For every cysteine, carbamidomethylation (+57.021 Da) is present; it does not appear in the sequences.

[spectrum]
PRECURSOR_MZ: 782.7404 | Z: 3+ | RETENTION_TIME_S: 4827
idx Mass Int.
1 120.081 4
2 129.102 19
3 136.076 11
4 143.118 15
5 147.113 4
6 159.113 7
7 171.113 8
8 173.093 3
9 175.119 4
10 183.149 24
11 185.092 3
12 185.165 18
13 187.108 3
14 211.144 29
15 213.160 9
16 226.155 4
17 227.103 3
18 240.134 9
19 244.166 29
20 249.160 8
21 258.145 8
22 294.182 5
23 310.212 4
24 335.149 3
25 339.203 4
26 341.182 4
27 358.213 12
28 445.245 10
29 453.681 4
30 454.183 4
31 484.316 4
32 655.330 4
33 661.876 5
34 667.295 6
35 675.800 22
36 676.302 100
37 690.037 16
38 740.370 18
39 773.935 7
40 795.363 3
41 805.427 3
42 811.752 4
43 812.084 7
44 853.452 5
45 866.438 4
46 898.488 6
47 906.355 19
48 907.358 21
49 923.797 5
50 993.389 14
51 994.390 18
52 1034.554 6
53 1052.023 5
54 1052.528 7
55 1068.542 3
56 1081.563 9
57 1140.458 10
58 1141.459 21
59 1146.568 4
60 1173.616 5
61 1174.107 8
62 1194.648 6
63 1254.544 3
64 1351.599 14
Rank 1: WKRPTELMSNPQFIVDGATR
Assignment confidence: tentative, 60%
Other contenders: none found
Labelled peaks: 120.081 (F immonium) | 175.119 (y1)
Likely co-fragmented peptide: VIPLFSPQCGECR, charge 2, m/z 781.88; its peaks: 213.160 (b2) | 310.212 (b3) | 335.149 (y2) | 906.355 (y7) | 993.389 (y8) | 1140.458 (y9)

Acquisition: The sample was obtained from Mus musculus. Experimental condition: genotype: wild type; health: healthy. Proteolytic enzyme: trypsin. Spectra were acquired by HCD fragmentation; the instrument was Q Exactive HF-X.